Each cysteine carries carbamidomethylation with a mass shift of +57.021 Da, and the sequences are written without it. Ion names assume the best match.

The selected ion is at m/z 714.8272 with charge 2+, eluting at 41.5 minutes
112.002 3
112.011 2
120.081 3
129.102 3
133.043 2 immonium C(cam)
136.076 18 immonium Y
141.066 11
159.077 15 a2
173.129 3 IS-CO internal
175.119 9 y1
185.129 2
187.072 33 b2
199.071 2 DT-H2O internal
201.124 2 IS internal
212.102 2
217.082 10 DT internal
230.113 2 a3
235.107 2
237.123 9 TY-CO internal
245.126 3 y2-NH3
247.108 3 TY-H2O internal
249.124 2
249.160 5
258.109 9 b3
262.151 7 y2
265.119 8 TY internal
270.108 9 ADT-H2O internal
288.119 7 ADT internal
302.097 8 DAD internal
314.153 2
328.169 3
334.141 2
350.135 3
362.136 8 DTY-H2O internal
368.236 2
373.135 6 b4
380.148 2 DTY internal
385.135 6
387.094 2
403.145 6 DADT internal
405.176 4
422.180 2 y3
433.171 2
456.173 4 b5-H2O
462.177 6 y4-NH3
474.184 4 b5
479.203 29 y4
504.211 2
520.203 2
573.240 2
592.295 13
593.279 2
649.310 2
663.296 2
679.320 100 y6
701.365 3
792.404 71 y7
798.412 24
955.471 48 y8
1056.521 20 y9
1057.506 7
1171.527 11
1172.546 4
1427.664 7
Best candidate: ADADTYISLGCSR
Match confidence: 0.99
Could also be: none
Mods: only the fixed ones; Precursor error: +3.3 ppm; Backbone bonds with an ion: 10 of 12

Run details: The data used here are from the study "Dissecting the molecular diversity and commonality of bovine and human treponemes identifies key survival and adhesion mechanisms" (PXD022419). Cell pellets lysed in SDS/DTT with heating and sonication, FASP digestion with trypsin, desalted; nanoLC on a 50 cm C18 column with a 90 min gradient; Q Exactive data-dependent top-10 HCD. The sample: organism: Treponema pedis; material: cell pellet. Cleavage enzyme: trypsin. Instrument for these spectra: Q Exactive.